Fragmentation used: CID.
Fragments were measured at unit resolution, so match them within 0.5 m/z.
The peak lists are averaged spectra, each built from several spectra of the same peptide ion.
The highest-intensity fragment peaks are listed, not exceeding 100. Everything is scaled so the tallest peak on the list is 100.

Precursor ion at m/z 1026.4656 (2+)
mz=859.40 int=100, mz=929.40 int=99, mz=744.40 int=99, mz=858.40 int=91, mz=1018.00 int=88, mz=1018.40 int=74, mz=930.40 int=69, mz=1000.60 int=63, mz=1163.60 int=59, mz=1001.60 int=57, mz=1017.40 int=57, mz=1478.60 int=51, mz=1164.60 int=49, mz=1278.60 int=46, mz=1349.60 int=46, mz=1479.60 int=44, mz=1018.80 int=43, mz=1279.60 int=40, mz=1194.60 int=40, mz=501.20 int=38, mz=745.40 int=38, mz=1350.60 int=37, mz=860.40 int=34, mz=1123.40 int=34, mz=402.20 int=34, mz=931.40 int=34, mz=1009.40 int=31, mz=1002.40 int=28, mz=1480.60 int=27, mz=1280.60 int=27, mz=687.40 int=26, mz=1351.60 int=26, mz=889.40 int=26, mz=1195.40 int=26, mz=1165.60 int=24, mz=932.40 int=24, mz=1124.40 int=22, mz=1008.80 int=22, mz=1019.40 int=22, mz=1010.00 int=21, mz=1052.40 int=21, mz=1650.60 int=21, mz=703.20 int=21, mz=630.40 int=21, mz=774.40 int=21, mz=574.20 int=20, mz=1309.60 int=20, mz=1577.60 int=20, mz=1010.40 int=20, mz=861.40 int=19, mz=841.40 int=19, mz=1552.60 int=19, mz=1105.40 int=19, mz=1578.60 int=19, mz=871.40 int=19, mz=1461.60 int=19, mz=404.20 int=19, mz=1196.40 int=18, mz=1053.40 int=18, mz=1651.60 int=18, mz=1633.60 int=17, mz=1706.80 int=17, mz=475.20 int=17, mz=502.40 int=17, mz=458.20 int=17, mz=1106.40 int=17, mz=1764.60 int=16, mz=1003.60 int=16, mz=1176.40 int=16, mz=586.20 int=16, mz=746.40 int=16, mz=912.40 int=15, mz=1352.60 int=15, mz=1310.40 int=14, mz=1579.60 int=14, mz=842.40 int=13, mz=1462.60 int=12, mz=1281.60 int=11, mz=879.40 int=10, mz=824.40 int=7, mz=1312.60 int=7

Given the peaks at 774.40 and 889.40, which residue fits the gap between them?
The two peaks differ by 115.00; this matches aspartate (D), residue mass 115.03.

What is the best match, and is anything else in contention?
C[+57.0215]WGAVEADYAANGGEVLNR [0.99]

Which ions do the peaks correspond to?
402.20 y3, 501.20 y4, 630.40 y5, 687.40 y6, 744.40 y7, 858.40 y8, 929.40 y9, 1000.60 y10, 1163.60 y11, 1278.60 y12, 1349.60 y13, 1478.60 y14, 1577.60 y15, 824.40 y16(2+), 404.20 b3, 475.20 b4, 574.20 b5, 703.20 b6, 774.40 b7, 889.40 b8, 1052.40 b9, 1123.40 b10, 1650.60 b16, 841.40 y8-NH3, 912.40 y9-NH3, 1461.60 y14-NH3, 871.40 b8-H2O, 1105.40 b10-H2O, 1176.40 b11-H2O, 1633.60 b16-NH3, 1017.40 prec-H2O(2+), 1018.40 prec-NH3(2+), 502.40 y4 13C, 745.40 y7 13C, 842.40 y8-NH3 13C, 930.40 y9 13C, 1053.40 b9 13C, 1106.40 b10-H2O 13C, 1124.40 b10 13C, 1164.60 y11 13C, 1279.60 y12 13C, 1350.60 y13 13C, 1462.60 y14-NH3 13C, 1479.60 y14 13C, 1578.60 y15 13C, 1651.60 b16 13C